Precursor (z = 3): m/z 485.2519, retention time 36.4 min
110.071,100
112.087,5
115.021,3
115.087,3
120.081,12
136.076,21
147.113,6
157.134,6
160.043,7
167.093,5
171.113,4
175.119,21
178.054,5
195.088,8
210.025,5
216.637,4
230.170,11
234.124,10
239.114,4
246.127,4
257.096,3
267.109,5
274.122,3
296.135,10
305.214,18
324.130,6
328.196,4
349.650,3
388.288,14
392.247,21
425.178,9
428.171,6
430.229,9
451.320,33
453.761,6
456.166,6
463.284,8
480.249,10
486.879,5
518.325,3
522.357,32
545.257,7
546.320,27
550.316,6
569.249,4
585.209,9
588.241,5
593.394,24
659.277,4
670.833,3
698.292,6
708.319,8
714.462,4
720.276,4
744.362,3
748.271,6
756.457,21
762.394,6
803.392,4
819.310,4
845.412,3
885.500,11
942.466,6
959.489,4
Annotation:
110.071  immonium H
136.076  immonium Y
167.093  GH-CO internal
195.088  GH internal
239.114  HE-CO internal
246.127  a2+
267.109  HE internal
274.122  b2+
296.135  TGH internal
305.214  intact tag
324.130  GHE internal
349.650  b6++
425.178  TGHE internal
451.320  y1+
456.166  C[Carbamidomethyl]TGH internal
522.357  y2+
569.249  b5+
593.394  y3+
670.833  y9++
698.292  b6+
756.457  y4+
885.500  y5+
Call: LC[Carbamidomethyl]TGHEYAAK[TMTpro]
Certainty: 99%
Theoretical neutral mass: 1452.7356 Da | Intensity explained: 53% | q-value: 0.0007 | From protein: Calcium/calmodulin-dependent protein kinase type II subunit beta (Camk2b, P28652) | Taxon: Mus musculus | Precursor neutral mass: 1452.734 Da | Order not fixed by the main ion series: T3-H5

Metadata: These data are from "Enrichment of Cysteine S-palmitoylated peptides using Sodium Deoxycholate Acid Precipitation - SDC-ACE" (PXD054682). The study covers Acyrthosiphon pisum and Mus musculus. Carbonate membrane enrichment, NEM blocking of free cysteines, Lys-C/trypsin digestion, TMTpro labelling, SDC acid precipitation, DTT de-palmitoylation and iodoacetamide alkylation, high-pH RP fractionation into 20 fractions; nanoLC C18, Orbitrap Exploris 480, HCD. Recorded for this sample: material: tissue membrane protein fraction (pooled TMT mix of six tissues); tmt channels: kidney, heart, brain, liver, brown adipose tissue, white adipose tissue (2 replicates each), tissue mixture; extract: SDC-ACE enriched de-palmitoylated peptides; method: TMTpro labelling, high pH RP fractionation, Orbitrap Exploris 480, HCD; fraction: high pH fraction 04. The digest was prepared with trypsin. Fragmented using HCD.